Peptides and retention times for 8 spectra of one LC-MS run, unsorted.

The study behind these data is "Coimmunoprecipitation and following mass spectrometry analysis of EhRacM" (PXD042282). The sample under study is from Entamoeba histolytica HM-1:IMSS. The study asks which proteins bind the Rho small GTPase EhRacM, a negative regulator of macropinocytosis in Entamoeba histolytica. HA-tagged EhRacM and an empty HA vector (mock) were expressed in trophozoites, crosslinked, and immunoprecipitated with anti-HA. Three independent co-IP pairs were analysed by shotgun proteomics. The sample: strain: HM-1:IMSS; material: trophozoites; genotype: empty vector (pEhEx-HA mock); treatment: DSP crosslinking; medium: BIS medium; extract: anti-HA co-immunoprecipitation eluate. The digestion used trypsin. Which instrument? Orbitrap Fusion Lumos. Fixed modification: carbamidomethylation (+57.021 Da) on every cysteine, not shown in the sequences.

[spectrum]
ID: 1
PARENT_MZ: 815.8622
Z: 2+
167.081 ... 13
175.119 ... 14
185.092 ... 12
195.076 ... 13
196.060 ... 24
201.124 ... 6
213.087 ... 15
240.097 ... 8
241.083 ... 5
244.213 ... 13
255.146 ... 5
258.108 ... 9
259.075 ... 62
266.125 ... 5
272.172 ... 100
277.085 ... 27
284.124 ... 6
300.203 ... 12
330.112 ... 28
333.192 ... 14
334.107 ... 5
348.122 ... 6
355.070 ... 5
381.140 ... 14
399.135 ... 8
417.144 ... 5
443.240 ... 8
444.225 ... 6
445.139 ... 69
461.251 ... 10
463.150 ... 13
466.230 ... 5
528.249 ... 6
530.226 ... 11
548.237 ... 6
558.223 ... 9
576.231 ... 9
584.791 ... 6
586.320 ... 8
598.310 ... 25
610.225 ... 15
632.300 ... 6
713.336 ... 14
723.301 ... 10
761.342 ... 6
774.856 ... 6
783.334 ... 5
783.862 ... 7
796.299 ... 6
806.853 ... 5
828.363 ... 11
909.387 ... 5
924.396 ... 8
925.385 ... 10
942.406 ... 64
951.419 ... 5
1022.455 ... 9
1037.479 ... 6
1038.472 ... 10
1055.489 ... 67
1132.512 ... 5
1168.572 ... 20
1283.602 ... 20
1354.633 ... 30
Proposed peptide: EM(ox)ADIINDDHQWK, 0.99
Peak labels: {"213.087": "b2-CH4SO", "259.075": "b2-H2O", "266.125": "int. HQ", "277.085": "b2", "284.124": "b3-CH4SO", "330.112": "b3-H2O", "333.192": "y2", "334.107": "int. M(ox)AD", "348.122": "b3", "443.240": "y3-H2O", "444.225": "y3-NH3", "445.139": "b4-H2O", "461.251": "y3", "463.150": "b4", "528.249": "y8++", "548.237": "a5", "558.223": "b5-H2O", "576.231": "b5", "584.791": "y9++", "598.310": "y4", "713.336": "y5", "783.862": "prec-CH4SO++", "806.853": "prec-H2O++", "828.363": "y6", "924.396": "y7-H2O", "925.385": "y7-NH3", "942.406": "y7", "1037.479": "y8-H2O", "1038.472": "y8-NH3", "1055.489": "y8", "1168.572": "y9", "1283.602": "y10", "1354.633": "y11"}
tR = 46.8 min

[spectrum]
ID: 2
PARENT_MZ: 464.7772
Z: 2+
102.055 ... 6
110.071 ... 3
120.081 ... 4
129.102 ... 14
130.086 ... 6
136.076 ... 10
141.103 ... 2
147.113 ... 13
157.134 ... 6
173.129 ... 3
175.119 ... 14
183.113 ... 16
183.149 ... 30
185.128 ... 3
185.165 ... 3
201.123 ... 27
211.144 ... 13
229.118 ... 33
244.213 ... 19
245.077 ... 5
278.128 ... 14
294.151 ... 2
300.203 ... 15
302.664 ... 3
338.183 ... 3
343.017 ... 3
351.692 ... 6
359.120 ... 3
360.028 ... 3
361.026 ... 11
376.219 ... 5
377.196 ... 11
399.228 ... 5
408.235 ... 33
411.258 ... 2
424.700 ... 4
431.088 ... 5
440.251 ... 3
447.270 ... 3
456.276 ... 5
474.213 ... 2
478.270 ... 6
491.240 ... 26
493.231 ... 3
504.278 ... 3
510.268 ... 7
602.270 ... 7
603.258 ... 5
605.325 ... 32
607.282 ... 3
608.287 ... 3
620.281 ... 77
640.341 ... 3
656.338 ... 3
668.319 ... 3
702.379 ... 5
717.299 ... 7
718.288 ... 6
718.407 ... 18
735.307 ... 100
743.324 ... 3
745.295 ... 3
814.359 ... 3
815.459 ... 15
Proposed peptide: LPITQTQK, 0.99
Peak labels: {"129.102": "y1-H2O", "130.086": "y1-NH3", "147.113": "y1", "183.149": "a2", "211.144": "b2", "376.219": "y3", "399.228": "y7-H2O++", "408.235": "y7++", "440.251": "int. PITQ", "504.278": "y4", "605.325": "y5", "718.407": "y6", "815.459": "y7"}
tR = 30.1 min

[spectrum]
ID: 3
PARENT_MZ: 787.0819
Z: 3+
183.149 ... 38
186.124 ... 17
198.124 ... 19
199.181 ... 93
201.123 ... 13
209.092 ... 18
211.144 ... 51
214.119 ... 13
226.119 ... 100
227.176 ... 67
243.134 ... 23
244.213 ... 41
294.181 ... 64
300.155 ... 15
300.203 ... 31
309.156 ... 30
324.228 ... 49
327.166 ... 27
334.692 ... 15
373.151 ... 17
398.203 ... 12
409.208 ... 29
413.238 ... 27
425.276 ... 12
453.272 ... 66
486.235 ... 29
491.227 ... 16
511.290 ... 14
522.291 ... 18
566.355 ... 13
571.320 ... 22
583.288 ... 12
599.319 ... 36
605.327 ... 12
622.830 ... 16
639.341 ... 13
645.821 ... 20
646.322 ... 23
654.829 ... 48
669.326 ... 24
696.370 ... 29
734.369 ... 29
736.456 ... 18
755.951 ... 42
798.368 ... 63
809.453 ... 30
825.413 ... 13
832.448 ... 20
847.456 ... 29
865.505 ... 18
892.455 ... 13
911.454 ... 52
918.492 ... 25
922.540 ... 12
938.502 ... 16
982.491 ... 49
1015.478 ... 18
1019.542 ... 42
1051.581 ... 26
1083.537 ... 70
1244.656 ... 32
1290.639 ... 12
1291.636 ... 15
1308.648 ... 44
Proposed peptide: LLADWPLLEPQTAIEM(ox)LDFK, 0.99
Peak labels: {"183.149": "int. PL-CO", "198.124": "int. PQ-CO", "199.181": "a2", "211.144": "int. PL", "226.119": "int. PQ", "227.176": "b2", "243.134": "int. LE", "294.181": "y2", "300.155": "int. LAD", "309.156": "int. PQT-H2O", "324.228": "int. PLL", "327.166": "int. PQT", "373.151": "int. ADW", "398.203": "int. PQTA", "409.208": "y3", "413.238": "b4", "453.272": "int. PLLE", "486.235": "int. LADW", "511.290": "int. PQTAI", "522.291": "y4", "571.320": "a5", "599.319": "b5", "605.327": "y5-CH4SO", "622.830": "y11-CH4SO++", "645.821": "y11-H2O++", "646.322": "y11-H2O++ M+1", "654.829": "y11++", "669.326": "y5", "696.370": "b6", "734.369": "y6-CH4SO", "798.368": "y6", "809.453": "b7", "847.456": "y7-CH4SO", "911.454": "y7", "918.492": "y8-CH4SO", "922.540": "b8", "982.491": "y8", "1019.542": "y9-CH4SO", "1051.581": "b9", "1083.537": "y9", "1244.656": "y11-CH4SO", "1290.639": "y11-H2O", "1291.636": "y11-H2O M+1", "1308.648": "y11"}
tR = 90.5 min

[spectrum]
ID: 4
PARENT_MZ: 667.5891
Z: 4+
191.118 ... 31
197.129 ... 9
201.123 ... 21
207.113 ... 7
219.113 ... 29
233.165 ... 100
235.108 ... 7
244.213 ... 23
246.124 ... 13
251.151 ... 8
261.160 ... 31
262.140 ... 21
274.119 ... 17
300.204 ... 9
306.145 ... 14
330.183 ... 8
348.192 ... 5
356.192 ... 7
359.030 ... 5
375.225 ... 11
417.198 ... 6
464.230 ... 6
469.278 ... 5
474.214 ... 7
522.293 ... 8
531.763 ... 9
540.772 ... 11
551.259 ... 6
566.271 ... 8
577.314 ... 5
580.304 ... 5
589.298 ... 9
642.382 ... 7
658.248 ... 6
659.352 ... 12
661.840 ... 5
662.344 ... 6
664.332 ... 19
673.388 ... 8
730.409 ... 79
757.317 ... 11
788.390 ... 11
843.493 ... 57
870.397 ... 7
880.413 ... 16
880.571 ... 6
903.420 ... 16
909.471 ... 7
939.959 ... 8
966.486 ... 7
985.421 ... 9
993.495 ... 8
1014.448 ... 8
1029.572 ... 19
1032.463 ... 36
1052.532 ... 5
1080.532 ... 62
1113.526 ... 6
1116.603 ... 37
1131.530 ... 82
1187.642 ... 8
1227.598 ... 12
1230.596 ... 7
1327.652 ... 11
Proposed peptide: LFSLTDIHLEGNPVVEDEHFIDK, 0.99
Peak labels: {"233.165": "a2", "261.160": "b2", "262.140": "y2", "330.183": "y5++", "348.192": "b3", "375.225": "y3", "417.198": "int. SLTD", "522.293": "y4", "566.271": "y9++", "659.352": "y5", "661.840": "b12-H2O++", "662.344": "b12-H2O++ M+1", "664.332": "y11++", "788.390": "y6", "903.420": "y7", "1014.448": "y8-H2O", "1032.463": "y8", "1113.526": "y9-H2O", "1131.530": "y9", "1230.596": "y10", "1327.652": "y11"}
tR = 77.9 min

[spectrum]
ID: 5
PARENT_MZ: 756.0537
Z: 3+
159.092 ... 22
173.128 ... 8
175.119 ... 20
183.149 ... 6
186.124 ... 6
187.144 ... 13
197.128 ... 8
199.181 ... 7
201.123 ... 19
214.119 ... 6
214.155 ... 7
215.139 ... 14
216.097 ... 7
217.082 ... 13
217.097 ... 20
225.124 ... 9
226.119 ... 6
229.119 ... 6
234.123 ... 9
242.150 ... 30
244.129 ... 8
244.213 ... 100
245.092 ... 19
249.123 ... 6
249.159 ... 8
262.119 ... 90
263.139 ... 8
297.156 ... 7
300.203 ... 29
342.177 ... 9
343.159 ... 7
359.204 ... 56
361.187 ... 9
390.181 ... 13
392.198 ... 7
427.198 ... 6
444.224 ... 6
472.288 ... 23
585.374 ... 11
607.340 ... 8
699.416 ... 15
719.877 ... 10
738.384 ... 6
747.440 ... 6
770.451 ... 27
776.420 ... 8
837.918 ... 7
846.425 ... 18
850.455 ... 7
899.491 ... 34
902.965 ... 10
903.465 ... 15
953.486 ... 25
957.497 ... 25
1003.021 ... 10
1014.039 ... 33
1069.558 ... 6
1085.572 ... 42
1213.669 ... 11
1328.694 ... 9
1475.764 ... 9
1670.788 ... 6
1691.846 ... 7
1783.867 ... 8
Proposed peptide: FNVTLSEFDKWEANLLPSR, 0.99
Peak labels: {"159.092": "immonium W", "173.128": "int. VT-CO", "175.119": "y1", "186.124": "int. NV-CO", "187.144": "int. TL-CO", "197.128": "int. TL-H2O", "201.123": "int. VT", "214.119": "int. NV", "215.139": "int. TL", "217.082": "int. SE", "234.123": "a2", "244.129": "int. DK", "245.092": "b2-NH3", "262.119": "b2", "342.177": "y3-NH3", "359.204": "y3", "361.187": "b3", "444.224": "b4-H2O", "472.288": "y4", "585.374": "y5", "607.340": "y10++", "699.416": "y6", "738.384": "y12++", "770.451": "y7", "837.918": "y14-NH3++", "846.425": "y14++", "899.491": "y8", "902.965": "y15++", "903.465": "y15++ M+1", "953.486": "y16++", "1085.572": "y9", "1213.669": "y10", "1328.694": "y11", "1475.764": "y12", "1691.846": "y14"}
tR = 84.7 min

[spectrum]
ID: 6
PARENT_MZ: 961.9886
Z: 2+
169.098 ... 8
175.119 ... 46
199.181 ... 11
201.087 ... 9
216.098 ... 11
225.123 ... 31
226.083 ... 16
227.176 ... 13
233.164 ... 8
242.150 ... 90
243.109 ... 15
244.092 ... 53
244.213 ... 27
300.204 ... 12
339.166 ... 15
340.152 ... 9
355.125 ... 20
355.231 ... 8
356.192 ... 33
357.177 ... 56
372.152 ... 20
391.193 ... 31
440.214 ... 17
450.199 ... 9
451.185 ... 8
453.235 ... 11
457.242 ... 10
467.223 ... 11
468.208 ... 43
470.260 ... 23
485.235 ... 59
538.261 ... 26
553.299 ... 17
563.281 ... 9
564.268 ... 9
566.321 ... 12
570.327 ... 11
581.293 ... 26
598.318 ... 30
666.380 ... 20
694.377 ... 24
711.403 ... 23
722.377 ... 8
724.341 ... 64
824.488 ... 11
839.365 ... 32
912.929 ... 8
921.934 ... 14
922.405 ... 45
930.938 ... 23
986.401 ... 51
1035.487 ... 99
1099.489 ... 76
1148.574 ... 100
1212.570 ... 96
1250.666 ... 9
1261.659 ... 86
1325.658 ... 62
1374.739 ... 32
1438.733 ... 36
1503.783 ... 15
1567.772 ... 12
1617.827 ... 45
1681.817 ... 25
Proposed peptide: LQNELLLLM(ox)DWFSER, 0.99
Peak labels: {"175.119": "y1", "199.181": "int. LL-CO", "216.098": "int. NE-CO", "225.123": "b2-NH3", "226.083": "int. NE-H2O", "227.176": "int. LL", "242.150": "b2", "243.109": "int. QN", "244.092": "int. NE", "339.166": "b3-NH3", "356.192": "b3", "357.177": "int. NEL", "372.152": "int. QNE", "391.193": "y3", "457.242": "a4", "467.223": "b4-H2O", "468.208": "b4-NH3", "470.260": "int. NELL", "485.235": "b4", "538.261": "y4", "570.327": "a5", "581.293": "b5-NH3", "598.318": "b5", "694.377": "b6-NH3", "711.403": "b6", "724.341": "y5", "824.488": "b7", "839.365": "y6", "922.405": "y7-CH4SO", "986.401": "y7", "1035.487": "y8-CH4SO", "1099.489": "y8", "1148.574": "y9-CH4SO", "1212.570": "y9", "1261.659": "y10-CH4SO", "1325.658": "y10", "1374.739": "y11-CH4SO", "1438.733": "y11", "1503.783": "y12-CH4SO", "1567.772": "y12", "1617.827": "y13-CH4SO", "1681.817": "y13"}
tR = 90.4 min

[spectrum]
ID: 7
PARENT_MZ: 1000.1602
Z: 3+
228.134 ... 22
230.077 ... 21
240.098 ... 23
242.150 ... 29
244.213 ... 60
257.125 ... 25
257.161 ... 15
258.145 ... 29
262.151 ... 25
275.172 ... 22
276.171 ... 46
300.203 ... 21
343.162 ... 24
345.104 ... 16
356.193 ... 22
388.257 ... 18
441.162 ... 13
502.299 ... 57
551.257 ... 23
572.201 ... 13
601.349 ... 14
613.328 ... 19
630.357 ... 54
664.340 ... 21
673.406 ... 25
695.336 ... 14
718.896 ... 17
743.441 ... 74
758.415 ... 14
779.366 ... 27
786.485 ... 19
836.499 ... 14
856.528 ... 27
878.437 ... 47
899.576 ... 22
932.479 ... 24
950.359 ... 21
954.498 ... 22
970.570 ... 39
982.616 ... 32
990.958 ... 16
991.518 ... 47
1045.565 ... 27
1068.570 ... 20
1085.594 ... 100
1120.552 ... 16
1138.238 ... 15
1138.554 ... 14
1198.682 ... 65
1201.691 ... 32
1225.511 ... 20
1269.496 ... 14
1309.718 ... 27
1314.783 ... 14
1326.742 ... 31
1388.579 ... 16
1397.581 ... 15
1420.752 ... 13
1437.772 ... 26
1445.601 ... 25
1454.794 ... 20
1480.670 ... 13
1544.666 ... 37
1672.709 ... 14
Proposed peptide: FKPSFSM(ox)GPDDYGVQQLDNLLQNLQK, 0.99
Peak labels: {"228.134": "int. VQ", "230.077": "int. DN", "242.150": "int. QL", "257.125": "int. QQ", "257.161": "y2-H2O", "258.145": "y2-NH3", "275.172": "y2", "276.171": "b2", "343.162": "int. LDN", "356.193": "b3-NH3", "388.257": "y3", "502.299": "y4", "613.328": "y5-NH3", "630.357": "y5", "718.896": "y12-H2O++", "743.441": "y6", "856.528": "y7", "970.570": "y8", "1068.570": "y9-NH3", "1085.594": "y9", "1198.682": "y10", "1225.511": "b11", "1309.718": "y11-NH3", "1326.742": "y11", "1388.579": "b12", "1437.772": "y12-NH3", "1445.601": "b13", "1454.794": "y12", "1480.670": "b14-CH4SO", "1544.666": "b14", "1672.709": "b15"}
tR = 86.3 min

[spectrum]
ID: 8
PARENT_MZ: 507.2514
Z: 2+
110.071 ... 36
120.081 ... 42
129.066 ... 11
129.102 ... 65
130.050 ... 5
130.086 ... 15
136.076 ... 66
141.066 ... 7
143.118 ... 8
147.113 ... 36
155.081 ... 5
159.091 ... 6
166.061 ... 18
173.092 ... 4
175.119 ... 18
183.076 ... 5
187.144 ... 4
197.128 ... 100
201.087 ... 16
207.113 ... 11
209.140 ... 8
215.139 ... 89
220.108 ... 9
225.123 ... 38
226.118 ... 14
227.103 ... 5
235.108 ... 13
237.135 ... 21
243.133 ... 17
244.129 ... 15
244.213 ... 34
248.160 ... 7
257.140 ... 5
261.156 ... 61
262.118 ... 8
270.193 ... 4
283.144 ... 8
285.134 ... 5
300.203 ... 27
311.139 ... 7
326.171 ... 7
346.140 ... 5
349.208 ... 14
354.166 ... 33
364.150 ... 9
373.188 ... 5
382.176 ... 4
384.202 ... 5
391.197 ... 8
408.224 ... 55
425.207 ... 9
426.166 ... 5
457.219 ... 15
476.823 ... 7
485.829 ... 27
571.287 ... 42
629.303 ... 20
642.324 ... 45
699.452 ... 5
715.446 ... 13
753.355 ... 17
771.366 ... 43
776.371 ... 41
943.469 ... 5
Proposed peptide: ELEAYFNK, 0.99
Peak labels: {"120.081": "immonium F", "129.102": "y1-H2O", "130.086": "y1-NH3", "136.076": "immonium Y", "147.113": "y1", "173.092": "int. EA-CO", "183.076": "int. EA-H2O", "201.087": "int. EA", "207.113": "int. AY-CO", "215.139": "a2", "225.123": "b2-H2O", "235.108": "int. AY", "243.133": "b2", "244.129": "y2-NH3", "261.156": "y2", "262.118": "int. FN", "283.144": "int. YF-CO", "311.139": "int. YF", "346.140": "int. EAY-H2O", "354.166": "b3-H2O", "364.150": "int. EAY", "382.176": "int. AYF", "391.197": "y3-NH3", "408.224": "y3", "425.207": "b4-H2O", "571.287": "y4", "642.324": "y5", "771.366": "y6"}
tR = 51.0 min